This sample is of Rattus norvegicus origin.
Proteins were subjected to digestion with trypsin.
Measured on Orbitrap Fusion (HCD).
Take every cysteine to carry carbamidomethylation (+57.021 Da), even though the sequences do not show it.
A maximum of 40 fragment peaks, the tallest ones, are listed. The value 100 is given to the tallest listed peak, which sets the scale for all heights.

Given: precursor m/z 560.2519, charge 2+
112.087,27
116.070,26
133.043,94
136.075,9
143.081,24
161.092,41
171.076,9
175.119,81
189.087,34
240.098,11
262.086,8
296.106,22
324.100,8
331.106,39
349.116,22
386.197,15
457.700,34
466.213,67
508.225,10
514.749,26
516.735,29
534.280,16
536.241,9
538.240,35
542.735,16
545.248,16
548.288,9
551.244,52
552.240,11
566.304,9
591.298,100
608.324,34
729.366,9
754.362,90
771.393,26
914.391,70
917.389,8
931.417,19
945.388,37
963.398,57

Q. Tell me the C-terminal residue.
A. R, that is, arginine.

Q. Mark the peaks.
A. 175.119 [y(1)+ +R] | 608.324 [y(5)+] | 771.393 [y(6)+ +Y] | 386.197 [y(6)++] | 931.417 [y(7)+ +C] | 466.213 [y(7)++] | 516.735 [y(8)++ +T] | 189.087 [b(2)+ +ST] | 349.116 [b(3)+ +C] | 945.388 [b(8)+] | 534.280 [y(4)-NH3+] | 591.298 [y(5)-NH3+] | 754.362 [y(6)-NH3+] | 914.391 [y(7)-NH3+] | 457.700 [y(7)-NH3++] | 508.225 [y(8)-NH3++] | 171.076 [b(2)-H2O+] | 331.106 [b(3)-H2O+] | 161.092 [a(2)+] | 917.389 [a(8)+] | 551.244 [p-H2O++] | 262.086 [int TC] | 296.106 [int CY-CO] | 324.100 [int CY] | 112.087 [imm R-NH3] | 133.043 [imm C(cam)] | 136.075 [imm Y]

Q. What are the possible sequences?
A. STCYGGYRR (0.99)

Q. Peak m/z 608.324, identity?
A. The annotation at m/z 608.324 is y(5)+, which stands for the last 5 residues (GGYRR), charge 1+.

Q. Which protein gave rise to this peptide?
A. Fibrillin-1 (Fbn1, A6HPX0), residues 660 to 668.

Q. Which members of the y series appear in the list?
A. y1, y5, y6, y7 and y8.